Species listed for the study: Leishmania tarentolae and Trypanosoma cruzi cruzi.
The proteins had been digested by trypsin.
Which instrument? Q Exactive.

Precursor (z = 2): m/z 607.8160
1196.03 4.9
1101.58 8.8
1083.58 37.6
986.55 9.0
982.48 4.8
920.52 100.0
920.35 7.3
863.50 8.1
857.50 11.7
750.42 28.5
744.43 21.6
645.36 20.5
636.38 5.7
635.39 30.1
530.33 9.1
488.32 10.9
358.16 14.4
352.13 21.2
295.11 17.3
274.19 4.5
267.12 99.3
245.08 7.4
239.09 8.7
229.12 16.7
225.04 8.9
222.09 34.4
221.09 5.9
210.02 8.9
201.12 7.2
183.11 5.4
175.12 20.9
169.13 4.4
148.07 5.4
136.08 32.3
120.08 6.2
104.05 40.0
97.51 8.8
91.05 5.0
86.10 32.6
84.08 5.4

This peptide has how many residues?
The peptide is 10 residues long.

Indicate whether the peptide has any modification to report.
The answer is no.

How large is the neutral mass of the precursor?
M = (m/z − 1.00728) × 2 = 1213.617 Da.

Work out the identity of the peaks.
175.12 y1 +R; 274.19 y2 +V; 488.32 y4 +TL; 635.39 y5 +F; 750.42 y6 +D; 863.50 y7 +L; 920.52 y8 +G; 1083.58 y9 +Y; 295.11 b2 +MY; 352.13 b3 +G; 267.12 a2; 221.09 YG internal; 86.10 immonium L/I; 104.05 immonium M; 120.08 immonium F; 136.08 immonium Y

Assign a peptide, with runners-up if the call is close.
MYGLDFTLVR
Posterior probability: 0.99
Probable co-eluting peptide: LDELVDLLER, 2+, precursor 607.84. Ions: 229.12 b2; 358.16 b3; 530.33 y4; 645.36 y5; 744.43 y6; 857.50 y7; 986.55 y8; 1101.58 y9